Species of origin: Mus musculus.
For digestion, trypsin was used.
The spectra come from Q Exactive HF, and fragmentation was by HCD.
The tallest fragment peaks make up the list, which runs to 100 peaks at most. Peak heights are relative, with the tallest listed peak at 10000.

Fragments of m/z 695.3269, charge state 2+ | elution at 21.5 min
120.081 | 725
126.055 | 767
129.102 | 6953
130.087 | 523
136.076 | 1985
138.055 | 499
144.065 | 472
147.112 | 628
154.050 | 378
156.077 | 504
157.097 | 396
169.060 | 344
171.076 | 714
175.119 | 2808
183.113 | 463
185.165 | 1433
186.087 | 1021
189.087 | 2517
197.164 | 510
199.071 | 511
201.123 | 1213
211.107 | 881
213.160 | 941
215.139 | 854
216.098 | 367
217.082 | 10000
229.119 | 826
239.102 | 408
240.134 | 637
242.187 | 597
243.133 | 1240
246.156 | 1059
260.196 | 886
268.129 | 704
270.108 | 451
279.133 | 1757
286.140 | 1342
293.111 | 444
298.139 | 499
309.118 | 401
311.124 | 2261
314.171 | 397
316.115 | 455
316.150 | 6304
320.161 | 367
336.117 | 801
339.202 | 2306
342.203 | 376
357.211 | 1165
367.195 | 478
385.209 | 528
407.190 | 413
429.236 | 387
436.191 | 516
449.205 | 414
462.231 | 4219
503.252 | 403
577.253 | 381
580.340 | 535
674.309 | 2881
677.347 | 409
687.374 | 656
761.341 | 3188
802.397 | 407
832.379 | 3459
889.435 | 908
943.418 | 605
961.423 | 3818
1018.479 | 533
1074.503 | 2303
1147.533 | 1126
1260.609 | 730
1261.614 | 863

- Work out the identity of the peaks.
  175.12 [y1]; 462.23 [y4]; 577.25 [y5]; 674.31 [y6]; 761.34 [y7]; 832.38 [y8]; 961.42 [y9]; 1074.50 [y10]; 217.08 [b2]; 316.15 [b3]; 429.24 [b4]; 943.42 [y9-H2O]; 199.07 [b2-H2O]; 298.14 [b3-H2O]; 189.09 [a2]; 185.17 [internal VI-CO]; 201.12 [internal EV-CO]; 211.11 [internal EV-H2O]; 213.16 [internal VI]; 215.14 [internal IE-CO]; 229.12 [internal EV]; 243.13 [internal IE]; 270.11 [internal PDG]; 314.17 [internal IEA]; 342.20 [internal EVI]

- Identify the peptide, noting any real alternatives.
  1. SEVIEASPDGTER: 0.99

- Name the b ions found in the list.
  b2, b3 and b4.

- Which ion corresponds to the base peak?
  Peak at m/z 217.082, assigned b2: the first 2 residues (SE), charge 1+.

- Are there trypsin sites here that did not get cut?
  No.